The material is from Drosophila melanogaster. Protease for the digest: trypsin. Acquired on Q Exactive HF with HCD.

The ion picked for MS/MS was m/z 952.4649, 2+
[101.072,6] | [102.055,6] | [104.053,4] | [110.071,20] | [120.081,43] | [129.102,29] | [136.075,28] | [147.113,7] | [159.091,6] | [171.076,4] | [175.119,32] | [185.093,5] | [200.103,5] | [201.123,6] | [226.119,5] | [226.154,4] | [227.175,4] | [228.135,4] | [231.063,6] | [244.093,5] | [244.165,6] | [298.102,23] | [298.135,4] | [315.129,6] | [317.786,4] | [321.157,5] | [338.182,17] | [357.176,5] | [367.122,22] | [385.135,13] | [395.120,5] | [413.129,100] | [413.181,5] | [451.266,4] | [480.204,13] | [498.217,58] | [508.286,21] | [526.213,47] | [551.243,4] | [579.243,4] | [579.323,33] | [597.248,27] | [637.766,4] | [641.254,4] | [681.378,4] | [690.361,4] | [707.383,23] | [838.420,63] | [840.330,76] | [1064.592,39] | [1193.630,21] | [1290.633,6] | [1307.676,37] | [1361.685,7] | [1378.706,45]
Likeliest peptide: (-17.03)-QADDIANEIIMQAGLYR, probability 99%
Mods: cyclisation to pyroglutamate on the N-terminus
Chemical formula: C82H130N22O28S
Theoretical neutral mass: 1902.9146 Da
Intensity explained: 79%
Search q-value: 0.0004
Protein match: GMP synthase (glutamine-hydrolyzing) (bur, Q9VIE7)
Protein positions: 579-595
Stretches of unproven order: Q1-D3
Matched peaks: 175.119 -> y1; 338.182 -> y2; 451.266 -> y3; 508.286 -> y4; 579.323 -> y5; 707.383 -> y6; 838.420 -> y7; 1064.592 -> y9; 1193.630 -> y10; 1307.676 -> y11; 1378.706 -> y12; 298.102 -> b3; 413.129 -> b4; 526.213 -> b5; 597.248 -> b6; 840.330 -> b8; 321.157 -> y2-NH3; 690.361 -> y6-NH3; 1361.685 -> y12-NH3; 395.120 -> b4-H2O; 579.243 -> b6-H2O; 385.135 -> a4; 498.217 -> a5; 200.103 -> internal-QA; 227.175 -> internal-II; 231.063 -> internal-DD; 244.093 -> internal-NE; 315.129 -> internal-ANE; 357.176 -> internal-NEI; 101.072 -> imm. Q; 102.055 -> imm. E; 104.053 -> imm. M; 136.075 -> imm. Y